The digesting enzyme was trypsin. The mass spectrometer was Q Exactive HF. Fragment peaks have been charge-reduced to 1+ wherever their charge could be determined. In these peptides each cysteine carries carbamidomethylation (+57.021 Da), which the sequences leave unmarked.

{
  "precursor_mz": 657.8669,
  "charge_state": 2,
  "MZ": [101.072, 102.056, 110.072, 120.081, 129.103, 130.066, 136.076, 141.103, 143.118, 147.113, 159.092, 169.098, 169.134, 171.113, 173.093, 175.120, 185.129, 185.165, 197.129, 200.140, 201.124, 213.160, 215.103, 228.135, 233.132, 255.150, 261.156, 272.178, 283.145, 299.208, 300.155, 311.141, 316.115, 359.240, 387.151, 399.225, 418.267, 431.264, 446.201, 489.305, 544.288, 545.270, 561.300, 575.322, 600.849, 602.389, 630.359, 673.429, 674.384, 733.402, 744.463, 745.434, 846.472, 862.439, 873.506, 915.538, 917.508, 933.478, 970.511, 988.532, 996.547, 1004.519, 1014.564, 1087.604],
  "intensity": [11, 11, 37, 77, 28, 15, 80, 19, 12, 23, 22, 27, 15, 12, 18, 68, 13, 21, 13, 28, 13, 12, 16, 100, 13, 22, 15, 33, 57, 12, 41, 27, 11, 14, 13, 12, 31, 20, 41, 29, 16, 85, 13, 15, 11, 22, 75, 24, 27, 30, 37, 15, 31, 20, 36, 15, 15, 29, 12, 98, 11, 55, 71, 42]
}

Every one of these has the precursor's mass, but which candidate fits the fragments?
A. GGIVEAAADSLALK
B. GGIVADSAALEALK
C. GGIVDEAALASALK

Option C, GGIVDEAALASALK.

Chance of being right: 99%
Ion assignments: 102.056 is imm E, 129.103 is y1-H2O, 147.113 is y1, 200.140 is a3, 228.135 is b3, 316.115 is int(DEA), 387.151 is int(DEAA), 418.267 is y4, 489.305 is y5, 600.849 is y12²⁺, 602.389 is y6, 673.429 is y7, 744.463 is y8, 873.506 is y9, 988.532 is y10, 1087.604 is y11